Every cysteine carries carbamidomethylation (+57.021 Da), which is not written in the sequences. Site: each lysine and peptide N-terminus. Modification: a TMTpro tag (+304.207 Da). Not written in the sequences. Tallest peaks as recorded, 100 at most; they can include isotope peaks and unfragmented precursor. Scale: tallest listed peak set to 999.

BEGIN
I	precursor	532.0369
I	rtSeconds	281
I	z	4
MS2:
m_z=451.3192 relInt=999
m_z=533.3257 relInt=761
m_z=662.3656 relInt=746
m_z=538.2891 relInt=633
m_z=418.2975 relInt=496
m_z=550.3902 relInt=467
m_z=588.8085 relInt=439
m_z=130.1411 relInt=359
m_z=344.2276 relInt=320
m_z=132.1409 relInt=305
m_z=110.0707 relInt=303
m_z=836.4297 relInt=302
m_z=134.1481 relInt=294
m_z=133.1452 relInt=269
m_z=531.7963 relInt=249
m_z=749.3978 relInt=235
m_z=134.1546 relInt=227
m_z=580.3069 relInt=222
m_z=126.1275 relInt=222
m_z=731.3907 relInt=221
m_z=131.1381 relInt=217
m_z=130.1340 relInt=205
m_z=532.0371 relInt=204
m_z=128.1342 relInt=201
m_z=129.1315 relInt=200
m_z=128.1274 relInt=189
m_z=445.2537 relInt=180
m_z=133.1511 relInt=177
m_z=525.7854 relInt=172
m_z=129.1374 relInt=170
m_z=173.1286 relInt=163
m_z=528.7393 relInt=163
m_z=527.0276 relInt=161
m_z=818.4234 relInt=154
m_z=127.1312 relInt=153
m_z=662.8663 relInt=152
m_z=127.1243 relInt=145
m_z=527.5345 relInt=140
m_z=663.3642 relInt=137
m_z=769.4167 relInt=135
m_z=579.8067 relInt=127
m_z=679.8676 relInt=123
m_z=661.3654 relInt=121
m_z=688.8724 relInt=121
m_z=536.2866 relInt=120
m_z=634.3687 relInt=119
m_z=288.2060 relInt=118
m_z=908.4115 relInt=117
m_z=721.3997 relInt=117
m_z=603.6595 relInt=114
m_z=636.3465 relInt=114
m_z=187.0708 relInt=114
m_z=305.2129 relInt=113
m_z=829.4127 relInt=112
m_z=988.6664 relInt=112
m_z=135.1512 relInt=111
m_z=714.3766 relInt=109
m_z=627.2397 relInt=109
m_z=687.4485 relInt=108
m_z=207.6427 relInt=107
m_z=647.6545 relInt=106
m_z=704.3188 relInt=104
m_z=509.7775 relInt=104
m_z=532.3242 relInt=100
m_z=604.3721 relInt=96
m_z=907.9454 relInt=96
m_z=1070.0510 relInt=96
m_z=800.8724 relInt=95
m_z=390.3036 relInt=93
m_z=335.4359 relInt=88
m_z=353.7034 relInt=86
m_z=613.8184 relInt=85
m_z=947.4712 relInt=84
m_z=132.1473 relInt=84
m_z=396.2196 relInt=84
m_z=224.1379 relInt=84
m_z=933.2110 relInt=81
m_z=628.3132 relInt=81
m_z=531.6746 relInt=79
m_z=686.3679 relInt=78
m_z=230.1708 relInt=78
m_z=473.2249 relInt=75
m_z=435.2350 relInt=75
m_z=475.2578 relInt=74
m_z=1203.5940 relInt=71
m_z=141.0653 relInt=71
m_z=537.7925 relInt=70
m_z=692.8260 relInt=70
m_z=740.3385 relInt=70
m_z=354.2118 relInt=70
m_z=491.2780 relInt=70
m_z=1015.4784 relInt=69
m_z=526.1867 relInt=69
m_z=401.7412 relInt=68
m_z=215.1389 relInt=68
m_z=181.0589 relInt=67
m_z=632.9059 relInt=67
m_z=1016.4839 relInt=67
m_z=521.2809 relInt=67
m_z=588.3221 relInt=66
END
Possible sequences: {"IDESSLTGESDHVK": 0.99}
Modified residues: only the fixed ones
Molecular formula: C78[13C]14H151N19[15N]4O33
Calculated monoisotopic mass: 2124.1196 Da
Intensity explained: 65%
Backbone bonds with an ion: 12 of 13
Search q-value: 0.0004
Precursor neutral mass: 2124.118 Da
Matched peaks:
imm. H 110.07
tag reporter 126.13
tag reporter 127.12
tag reporter 127.13
tag reporter 128.13
tag reporter 128.13
tag reporter 129.13
tag reporter 129.14
tag reporter 130.13
tag reporter 130.14
tag reporter 131.14
tag reporter 132.14
tag reporter 132.15
tag reporter 133.15
tag reporter 133.15
tag reporter 134.15
tag reporter 134.15
tag reporter 135.15
internal-GE 187.07
internal-LT 215.14
cleaved tag 305.21
y3++ 344.23
a1 390.30
y4++ 401.74
b1 418.30
y5++ 445.25
y1 451.32
y6++ 509.78
parent++++ 532.04
y7++ 538.29
y2 550.39
y8-H2O++ 579.81
y8-NH3++ 580.31
y8++ 588.81
a3 634.37
y9-H2O++ 636.35
b3 662.37
b3 13C 663.36
y10-H2O++ 679.87
y3 687.45
y10++ 688.87
a4 721.40
b4-H2O 731.39
b4 749.40
b5-H2O 818.42
b5 836.43

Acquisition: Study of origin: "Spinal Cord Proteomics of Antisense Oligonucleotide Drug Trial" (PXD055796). Organism of origin: Homo sapiens. Sample conditions: run type: fraction series; material: spinal cord tissue; extract: high-pH reversed-phase peptide fraction; fraction: 54. Proteolytic enzyme: trypsin. Note that the data were acquired on Orbitrap Astral with HCD fragmentation.